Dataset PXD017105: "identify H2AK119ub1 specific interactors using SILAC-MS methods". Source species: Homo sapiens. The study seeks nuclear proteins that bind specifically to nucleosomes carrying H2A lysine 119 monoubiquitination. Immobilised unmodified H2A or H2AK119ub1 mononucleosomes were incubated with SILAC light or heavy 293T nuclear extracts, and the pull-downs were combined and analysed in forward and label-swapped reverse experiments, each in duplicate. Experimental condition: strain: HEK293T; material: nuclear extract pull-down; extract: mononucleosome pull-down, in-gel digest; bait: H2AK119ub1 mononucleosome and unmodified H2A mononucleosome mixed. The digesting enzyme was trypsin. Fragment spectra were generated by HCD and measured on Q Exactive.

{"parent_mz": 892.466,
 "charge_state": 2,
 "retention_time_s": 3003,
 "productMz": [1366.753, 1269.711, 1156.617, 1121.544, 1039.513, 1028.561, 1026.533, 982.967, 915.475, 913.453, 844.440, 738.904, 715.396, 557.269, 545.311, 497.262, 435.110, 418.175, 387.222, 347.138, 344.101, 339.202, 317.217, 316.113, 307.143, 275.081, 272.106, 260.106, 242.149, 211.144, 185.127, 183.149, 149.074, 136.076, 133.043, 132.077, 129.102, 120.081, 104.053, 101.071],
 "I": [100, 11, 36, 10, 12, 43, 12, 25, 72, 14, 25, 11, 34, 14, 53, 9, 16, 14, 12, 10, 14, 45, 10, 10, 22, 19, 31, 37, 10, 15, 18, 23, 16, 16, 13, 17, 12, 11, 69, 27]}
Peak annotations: y1 +R(+10.01) 185.127, y3 +TT 387.222, y7 715.396, y8 +E 844.440, y9 +A 915.475, y10 +I 1028.561, y11 +Q 1156.617, y12 +I 1269.711, y13 +P 1366.753, b4 418.175, y14-H2O^2 738.904, b3-H2O 272.106, int(PI-CO) 183.149, int(PI) 211.144, int(IQ) 242.149, int(MQ) 260.106, int(QPI) 339.202, int(SMQ) 347.138, immonium Q 101.071, immonium M 104.053
Best match: ASMQPIQIAEGTGITTR(+10.01) [secure]
Modifications: a heavy SILAC label on R17 | Chemical formula: C68[13C]6H128N18[15N]4O26S | Calculated monoisotopic mass: 1782.9174 Da | Source protein: Nuclear mitotic apparatus protein 1 (NUMA1, Q14980) | Location: 1968-1984 | Observed mass: 1782.917 Da | Residues whose order the peaks leave open: A1-Q4, G11-I14